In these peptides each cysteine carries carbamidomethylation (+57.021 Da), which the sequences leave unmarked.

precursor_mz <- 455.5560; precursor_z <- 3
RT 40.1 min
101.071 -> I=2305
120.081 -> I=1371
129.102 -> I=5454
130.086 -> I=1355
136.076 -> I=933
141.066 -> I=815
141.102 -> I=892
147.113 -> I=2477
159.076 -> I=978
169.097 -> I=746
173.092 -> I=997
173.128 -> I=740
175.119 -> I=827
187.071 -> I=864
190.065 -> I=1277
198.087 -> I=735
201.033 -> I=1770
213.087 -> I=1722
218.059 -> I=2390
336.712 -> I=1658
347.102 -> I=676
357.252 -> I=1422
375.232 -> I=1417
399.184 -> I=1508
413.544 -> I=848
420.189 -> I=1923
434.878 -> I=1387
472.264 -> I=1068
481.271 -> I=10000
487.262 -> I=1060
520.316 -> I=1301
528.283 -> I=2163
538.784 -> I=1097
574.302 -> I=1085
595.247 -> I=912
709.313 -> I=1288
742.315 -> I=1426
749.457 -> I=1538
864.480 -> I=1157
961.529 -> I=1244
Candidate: GCADPDTKYPLK (99%)
Formula: C59H93N15O20S; Precursor error: +1.4 ppm; Explained intensity: 61%; Cleavages seen: 8 of 11
Assigned peaks: 147.11 y1 +K, 357.25 y3 +PL, 520.32 y4 +Y, 749.46 y6 +TK, 375.23 y6^2, 864.48 y7 +D, 961.53 y8 +P, 481.27 y8^2, 538.78 y9^2 +D, 574.30 y10^2 +A, 218.06 b2 +GC, 129.10 y1-18, 130.09 y1-17, 472.26 y8-18^2, 190.07 a2, 159.08 internal AD-28, 187.07 internal AD, 213.09 internal DP, 347.10 internal CAD, 136.08 imm(Y)

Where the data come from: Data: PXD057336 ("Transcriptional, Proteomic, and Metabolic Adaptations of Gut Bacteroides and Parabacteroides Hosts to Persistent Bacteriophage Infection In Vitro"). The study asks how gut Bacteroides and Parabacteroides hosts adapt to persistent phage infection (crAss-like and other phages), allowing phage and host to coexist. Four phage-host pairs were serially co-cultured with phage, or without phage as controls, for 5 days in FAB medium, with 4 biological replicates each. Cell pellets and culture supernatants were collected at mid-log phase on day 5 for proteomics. Pellets and lyophilized supernatants were lysed in SDS/TEAB, reduced with DTT, alkylated with IAA and trypsin-digested on S-Trap columns. 1D nanoLC-MS/MS ran on a 75 cm C18 column with a 140 min gradient on an Orbitrap Exploris 480, top-15 DDA. Peptides were produced with trypsin as the protease. Mass spectrometer Orbitrap Exploris 480, fragmentation HCD.